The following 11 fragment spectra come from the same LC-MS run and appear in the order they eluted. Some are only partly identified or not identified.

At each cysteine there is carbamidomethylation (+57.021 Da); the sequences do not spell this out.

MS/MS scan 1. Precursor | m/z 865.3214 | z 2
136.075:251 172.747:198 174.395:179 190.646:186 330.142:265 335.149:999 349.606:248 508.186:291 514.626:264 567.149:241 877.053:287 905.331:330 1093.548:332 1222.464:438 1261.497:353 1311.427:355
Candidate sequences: {"SPYCSTEGTHCDCR": 0.60}
Explained peaks:
136.075: immonium Y
330.142: b3-18
335.149: y2
508.186: b4
905.331: y7
1222.464: y10

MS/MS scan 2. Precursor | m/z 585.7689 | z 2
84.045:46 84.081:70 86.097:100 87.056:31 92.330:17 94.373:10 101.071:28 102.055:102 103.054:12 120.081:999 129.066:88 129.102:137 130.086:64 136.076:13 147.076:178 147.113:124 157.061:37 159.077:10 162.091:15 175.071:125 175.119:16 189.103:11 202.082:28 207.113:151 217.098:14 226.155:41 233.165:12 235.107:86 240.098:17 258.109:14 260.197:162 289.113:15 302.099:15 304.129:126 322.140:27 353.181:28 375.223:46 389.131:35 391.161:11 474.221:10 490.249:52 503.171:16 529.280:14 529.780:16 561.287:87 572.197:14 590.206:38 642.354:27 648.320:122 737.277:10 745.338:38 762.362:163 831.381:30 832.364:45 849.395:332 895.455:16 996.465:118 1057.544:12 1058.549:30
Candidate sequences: {"SSFSNSADDIK": 0.99}
Modified residues: none | Share of listed intensity explained: 84% | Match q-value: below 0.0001 | Protein: Chromobox protein homolog 5 (Cbx5, Q61686) | Location: 92-102
Explained peaks:
84.081: immonium K-17
86.097: immonium L/I
87.056: immonium N
120.081: immonium F
129.102: y1-18
130.086: y1-17
147.076: a2
147.113: y1
157.061: b2-18
159.077: internal-SA
175.071: b2
202.082: internal-SN
207.113: internal-SF-28
217.098: internal-SF-18
235.107: internal-SF
260.197: y2
289.113: internal-SNS
302.099: internal-ADD
304.129: b3-18
322.140: b3
375.223: y3
389.131: internal-SADD
391.161: b4-18
490.249: y4
561.287: y5
648.320: y6
745.338: y7-17
762.362: y7
831.381: y8-18
832.364: y8-17
849.395: y8
996.465: y9

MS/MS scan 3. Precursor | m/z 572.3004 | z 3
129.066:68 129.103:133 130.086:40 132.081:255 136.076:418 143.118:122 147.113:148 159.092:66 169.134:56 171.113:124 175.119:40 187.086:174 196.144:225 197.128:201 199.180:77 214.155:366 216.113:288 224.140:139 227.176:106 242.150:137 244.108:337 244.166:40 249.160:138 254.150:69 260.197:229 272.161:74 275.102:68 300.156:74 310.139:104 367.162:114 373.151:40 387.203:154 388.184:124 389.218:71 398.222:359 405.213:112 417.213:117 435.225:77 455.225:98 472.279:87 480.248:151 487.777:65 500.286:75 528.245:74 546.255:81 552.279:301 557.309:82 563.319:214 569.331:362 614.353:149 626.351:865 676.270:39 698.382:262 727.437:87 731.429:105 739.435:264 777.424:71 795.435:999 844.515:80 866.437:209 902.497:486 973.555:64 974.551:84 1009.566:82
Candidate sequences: {"GWEYGITIPPDNKPK": 0.99}
Modified residues: none | Share of listed intensity explained: 37% | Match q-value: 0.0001 | Protein: Myoferlin (Myof, Q69ZN7) | Location: 979-993
Explained peaks:
129.103: y1-18
130.086: y1-17
136.076: immonium Y
147.113: y1
159.092: immonium W
216.113: a2
244.108: b2
244.166: y2
254.150: internal-GIT-18
272.161: internal-GIT
310.139: internal-PPD
373.151: b3
389.218: y7-18^2
398.222: y7^2
435.225: internal-YGIT
455.225: internal-PDNK
552.279: internal-PPDNK
698.382: y6
777.424: y7-18
795.435: y7
1009.566: y9

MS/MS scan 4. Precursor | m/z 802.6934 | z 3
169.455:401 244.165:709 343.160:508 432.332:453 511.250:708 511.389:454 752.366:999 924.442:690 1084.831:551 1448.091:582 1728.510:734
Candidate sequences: {"SPGTPAPVQEENDCTAFMETPK": 0.60}
Explained peaks:
244.165: y2
343.160: b4
511.250: b6
752.366: y6
924.442: y8

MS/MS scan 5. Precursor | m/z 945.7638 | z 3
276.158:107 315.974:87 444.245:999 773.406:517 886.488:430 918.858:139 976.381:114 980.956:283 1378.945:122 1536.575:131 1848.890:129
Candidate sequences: {"KDPSTGEMEEESTDENGLLSLEPAEK": 0.60}
Explained peaks:
276.158: y2
444.245: y4
773.406: y7
886.488: y8
918.858: b17^2

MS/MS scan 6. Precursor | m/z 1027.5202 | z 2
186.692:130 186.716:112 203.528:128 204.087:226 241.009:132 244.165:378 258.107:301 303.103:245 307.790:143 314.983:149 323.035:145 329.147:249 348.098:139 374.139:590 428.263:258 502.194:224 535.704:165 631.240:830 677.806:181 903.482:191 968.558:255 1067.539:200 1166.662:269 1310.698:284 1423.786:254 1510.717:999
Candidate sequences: {"[Acetyl]-MEAQELGSPTPTYHLLPK": 0.90}
Modified residues: acetylation on the N-terminus | Share of listed intensity explained: 54% | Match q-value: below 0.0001 | Protein: Y+L amino acid transporter 2 (Slc7a6, Q8BGK6) | Location: 1-18
Explained peaks:
244.165: y2
258.107: internal-QE
303.103: b2
329.147: internal-EAQ
374.139: b3
502.194: b4
631.240: b5
968.558: y8
1166.662: y10
1310.698: y12
1423.786: y13

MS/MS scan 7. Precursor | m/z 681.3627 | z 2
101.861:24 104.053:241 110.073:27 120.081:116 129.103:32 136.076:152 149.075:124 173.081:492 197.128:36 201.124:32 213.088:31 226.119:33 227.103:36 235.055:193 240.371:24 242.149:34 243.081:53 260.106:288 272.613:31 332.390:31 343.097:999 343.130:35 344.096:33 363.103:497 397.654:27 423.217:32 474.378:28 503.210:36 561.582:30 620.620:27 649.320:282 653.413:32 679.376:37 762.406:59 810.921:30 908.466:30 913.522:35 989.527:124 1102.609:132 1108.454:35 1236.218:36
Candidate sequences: {"MQLGAVLPEFEK": 0.90}
Modified residues: none | Share of listed intensity explained: 31% | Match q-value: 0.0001 | Protein: Solute carrier family 25 member 16 (Slc25a16, Q8C0K5) | Location: 268-279
Explained peaks:
104.053: immonium M
120.081: immonium F
129.103: y1-18
242.149: internal-LGA
243.081: b2-17
260.106: b2
423.217: y3
503.210: internal-PEFE
649.320: y5
762.406: y6
989.527: y9
1102.609: y10

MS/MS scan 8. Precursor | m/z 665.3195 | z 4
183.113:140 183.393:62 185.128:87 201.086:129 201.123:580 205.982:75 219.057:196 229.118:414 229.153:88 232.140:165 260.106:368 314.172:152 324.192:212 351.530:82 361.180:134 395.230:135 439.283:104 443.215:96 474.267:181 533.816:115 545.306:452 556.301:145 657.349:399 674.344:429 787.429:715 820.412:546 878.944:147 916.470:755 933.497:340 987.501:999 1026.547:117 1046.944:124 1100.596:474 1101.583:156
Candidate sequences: {"MQEPSPHTFDDAQLQIYTLMHR": 0.90}
Modified residues: none | Share of listed intensity explained: 28% | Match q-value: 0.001 | Protein: Regulator of G-protein signaling 19 (Rgs19, Q9CX84) | Location: 169-190
Explained peaks:
260.106: b2
443.215: y3
556.301: y4
657.349: y5
820.412: y6
916.470: y7-17
933.497: y7
Likely also present: EVLAELEALEGR [z=2] - b2 229.118, y2 232.140, y3 361.180, y4 474.267, y5 545.306, y6 674.344, y7 787.429, y10 1100.596

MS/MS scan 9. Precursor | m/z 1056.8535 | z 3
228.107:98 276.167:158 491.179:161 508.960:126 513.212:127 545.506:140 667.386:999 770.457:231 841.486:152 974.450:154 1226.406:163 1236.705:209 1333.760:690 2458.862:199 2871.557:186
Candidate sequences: {"NTAPAGYQCPSCNGPIFPPANLAGPVASALR": 0.60}
Explained peaks:
667.386: y14^2
770.457: y8
841.486: y9
1236.705: y13
1333.760: y14

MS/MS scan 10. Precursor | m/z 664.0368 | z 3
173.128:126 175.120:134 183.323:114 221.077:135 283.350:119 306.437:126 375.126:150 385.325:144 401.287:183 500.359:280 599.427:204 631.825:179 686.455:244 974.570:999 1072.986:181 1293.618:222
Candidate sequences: {"FEAEILEAISSNSVVIIR": 0.90}
Modified residues: none | Share of listed intensity explained: 58% | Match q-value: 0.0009 | Protein: ATP-dependent RNA helicase A (Dhx9, O70133) | Location: 395-412
Explained peaks:
175.120: y1
401.287: y3
500.359: y4
599.427: y5
686.455: y6
974.570: y9

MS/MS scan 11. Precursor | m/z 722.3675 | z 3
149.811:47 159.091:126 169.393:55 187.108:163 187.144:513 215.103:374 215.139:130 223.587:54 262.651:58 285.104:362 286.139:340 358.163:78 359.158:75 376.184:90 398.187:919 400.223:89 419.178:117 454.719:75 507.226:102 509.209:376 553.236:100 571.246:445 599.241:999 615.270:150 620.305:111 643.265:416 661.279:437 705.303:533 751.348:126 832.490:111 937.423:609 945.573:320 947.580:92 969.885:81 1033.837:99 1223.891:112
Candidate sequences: {"TIVEAPSFLNGVWMIMNDK": 0.90}
Modified residues: none | Share of listed intensity explained: 21% | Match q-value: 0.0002 | Protein: Protein C-mannosyl-transferase DPY19L1 (Dpy19l1, A6X919) | Location: 144-162
Explained peaks:
159.091: immonium W
187.144: a2
215.139: b2
359.158: y3-17
376.184: y3
507.226: y4
620.305: y5
751.348: y6
937.423: y7

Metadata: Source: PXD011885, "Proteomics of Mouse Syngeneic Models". The sample under study is from Mus musculus. Sample conditions: strain: 4T1; tumor type: breast cancer; extract: membrane-enriched fraction. The enzyme used for digestion was trypsin. The instrument was Q Exactive, and the fragmentation method was HCD.